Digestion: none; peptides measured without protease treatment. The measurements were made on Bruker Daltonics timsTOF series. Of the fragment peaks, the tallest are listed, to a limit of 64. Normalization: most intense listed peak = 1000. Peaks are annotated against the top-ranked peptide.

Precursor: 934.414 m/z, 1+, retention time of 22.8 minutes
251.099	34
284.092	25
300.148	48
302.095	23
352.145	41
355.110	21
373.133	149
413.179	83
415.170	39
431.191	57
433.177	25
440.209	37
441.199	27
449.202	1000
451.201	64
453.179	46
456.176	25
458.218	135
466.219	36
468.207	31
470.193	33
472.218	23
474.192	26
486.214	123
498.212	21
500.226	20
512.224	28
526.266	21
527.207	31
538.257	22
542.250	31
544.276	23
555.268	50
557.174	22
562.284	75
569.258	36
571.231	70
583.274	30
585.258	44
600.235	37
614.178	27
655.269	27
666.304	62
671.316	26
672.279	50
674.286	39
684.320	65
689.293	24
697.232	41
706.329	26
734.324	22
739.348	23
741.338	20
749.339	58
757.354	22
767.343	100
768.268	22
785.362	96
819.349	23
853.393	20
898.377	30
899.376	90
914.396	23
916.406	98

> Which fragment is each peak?
- y4, 449.202
- b4, 373.133
- a5, 458.218
- b5, 486.214
- b8-H2O, 767.343
- p-H2O, 916.406
- b8, 785.362
- y5, 562.284
- b7, 684.320
- b7-H2O, 666.304
- y4-H2O, 431.191
- a6, 555.268
- internal PTT, 300.148
- y3, 352.145
- y2, 251.099
- b5-H2O, 468.207
- b6, 583.274
- y5-H2O, 544.276
- internal EGD, 302.095
- a8, 757.354
- y7, 734.324
- b4-H2O, 355.110

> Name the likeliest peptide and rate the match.
AEGDLPTTM
Estimated probability: 0.99